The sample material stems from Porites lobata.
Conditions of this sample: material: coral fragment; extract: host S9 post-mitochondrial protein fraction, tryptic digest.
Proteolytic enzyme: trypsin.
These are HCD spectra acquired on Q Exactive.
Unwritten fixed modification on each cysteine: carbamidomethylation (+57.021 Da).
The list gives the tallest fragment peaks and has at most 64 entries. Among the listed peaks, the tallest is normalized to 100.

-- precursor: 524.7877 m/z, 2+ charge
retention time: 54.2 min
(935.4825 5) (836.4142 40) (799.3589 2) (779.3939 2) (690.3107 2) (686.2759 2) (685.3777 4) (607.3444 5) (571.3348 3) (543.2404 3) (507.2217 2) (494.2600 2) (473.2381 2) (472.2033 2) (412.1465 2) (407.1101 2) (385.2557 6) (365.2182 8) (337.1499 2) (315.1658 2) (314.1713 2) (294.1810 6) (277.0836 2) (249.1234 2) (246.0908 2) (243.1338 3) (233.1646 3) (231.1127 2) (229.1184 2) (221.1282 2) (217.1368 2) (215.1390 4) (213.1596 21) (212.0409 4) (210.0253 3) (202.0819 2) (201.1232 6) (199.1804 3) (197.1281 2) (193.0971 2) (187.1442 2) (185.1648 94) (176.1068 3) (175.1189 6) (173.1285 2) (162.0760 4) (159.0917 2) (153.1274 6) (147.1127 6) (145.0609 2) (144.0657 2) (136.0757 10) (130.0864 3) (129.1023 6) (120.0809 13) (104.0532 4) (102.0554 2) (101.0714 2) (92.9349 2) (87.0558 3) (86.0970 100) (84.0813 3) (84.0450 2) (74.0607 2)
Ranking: {"LVGGDLEAFK": 0.99}
Mass error: +0.7 ppm
Intensity explained: 75%
Bonds covered: 8 of 9
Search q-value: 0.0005
From protein: Glycosyl transferase family 1 domain-containing protein (PLOB_00045706, A0ABN8N6B5)
Protein's organism: Porites lobata
Neutral mass: 1047.561 Da
Fragment matches: 84.0450 is Imm-E-H2O, 84.0813 is Imm-K-NH3, 86.0970 is Imm-L/I, 102.0554 is Imm-E, 120.0809 is Imm-F, 129.1023 is y1-H2O+, 130.0864 is y1-NH3+, 147.1127 is y1+, 185.1648 is a2+, 201.1232 is int(DL-CO), 213.1596 is b2+, 215.1390 is int(LE-CO), 229.1184 is int(DL), 243.1338 is int(LE), 294.1810 is y2+, 314.1713 is int(LEA), 365.2182 is y3+, 494.2600 is y4+, 607.3444 is y5+, 779.3939 is y7+, 836.4142 is y8+, 935.4825 is y9+